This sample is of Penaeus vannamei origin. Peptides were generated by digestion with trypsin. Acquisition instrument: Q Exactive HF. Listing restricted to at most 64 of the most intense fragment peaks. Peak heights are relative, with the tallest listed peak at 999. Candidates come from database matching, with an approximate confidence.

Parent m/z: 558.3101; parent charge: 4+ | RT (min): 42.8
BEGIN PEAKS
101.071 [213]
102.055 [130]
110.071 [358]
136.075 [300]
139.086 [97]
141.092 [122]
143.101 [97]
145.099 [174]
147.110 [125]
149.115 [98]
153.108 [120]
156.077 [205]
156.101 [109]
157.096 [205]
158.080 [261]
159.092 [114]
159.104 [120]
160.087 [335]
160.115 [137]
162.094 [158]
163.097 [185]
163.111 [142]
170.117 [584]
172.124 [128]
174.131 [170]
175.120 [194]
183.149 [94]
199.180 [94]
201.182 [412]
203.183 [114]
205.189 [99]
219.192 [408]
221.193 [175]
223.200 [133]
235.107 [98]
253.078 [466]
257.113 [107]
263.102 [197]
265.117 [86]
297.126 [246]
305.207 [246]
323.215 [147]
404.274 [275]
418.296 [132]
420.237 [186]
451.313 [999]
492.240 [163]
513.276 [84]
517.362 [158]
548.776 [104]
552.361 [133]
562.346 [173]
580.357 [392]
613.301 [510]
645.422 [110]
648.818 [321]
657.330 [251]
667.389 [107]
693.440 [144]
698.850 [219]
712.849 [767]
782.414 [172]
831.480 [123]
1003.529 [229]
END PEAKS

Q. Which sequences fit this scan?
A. (+304.21)-DYREDLEAQLLEK(+304.21)
Est. probability: 0.99
Runners-up: none

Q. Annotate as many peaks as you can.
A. 451.313 -> y1+, 580.357 -> y2+, 693.440 -> y3+, 420.237 -> b1+, 492.240 -> b5++, 548.776 -> b6++, 613.301 -> b7++, 648.818 -> b8++, 712.849 -> b9++, 562.346 -> y2-H2O+, 101.071 -> Q immonium, 102.055 -> E immonium, 136.075 -> Y immonium

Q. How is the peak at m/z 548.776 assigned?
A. You are looking at b6++ at m/z 548.776, which corresponds to the first 6 residues (DYREDL), charge 2+.